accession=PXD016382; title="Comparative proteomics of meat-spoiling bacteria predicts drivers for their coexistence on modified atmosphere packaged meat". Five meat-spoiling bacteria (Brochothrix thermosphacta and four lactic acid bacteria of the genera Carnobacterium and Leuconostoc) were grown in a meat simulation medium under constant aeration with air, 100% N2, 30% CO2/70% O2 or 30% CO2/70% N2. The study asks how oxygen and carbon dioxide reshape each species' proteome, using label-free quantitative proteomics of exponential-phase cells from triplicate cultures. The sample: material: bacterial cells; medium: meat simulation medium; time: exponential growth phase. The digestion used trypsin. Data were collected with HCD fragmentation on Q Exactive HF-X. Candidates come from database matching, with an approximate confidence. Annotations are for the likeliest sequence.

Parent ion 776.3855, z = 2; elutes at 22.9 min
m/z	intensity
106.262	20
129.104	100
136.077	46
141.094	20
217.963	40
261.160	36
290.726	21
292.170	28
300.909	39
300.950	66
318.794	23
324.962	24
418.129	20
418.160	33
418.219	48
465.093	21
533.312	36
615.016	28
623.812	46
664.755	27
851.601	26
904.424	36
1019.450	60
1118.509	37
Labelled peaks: y2 at 261.160, y8 at 904.424, y9 at 1019.450, y10 at 1118.509, y11++ at 623.812, b5 at 533.312, y1-H2O at 129.104, imm(Y) at 136.077
Peptide: AAYKVDQNDNTANK
Conf.: fairly high, 90%
Alternatives: n/a
Formula: C64H102N20O25
Theoretical neutral mass: 1550.7325 Da
Precursor error: +15.4 ppm
Share of listed intensity explained: 45%
Bonds covered: 5 of 13
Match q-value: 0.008
Source protein: dextransucrase (KIJ07_01180, A0ABS7V231)
Precursor neutral mass: 1550.756 Da
Stretches of unproven order: A1-Y3, Q7-A12, N13-K14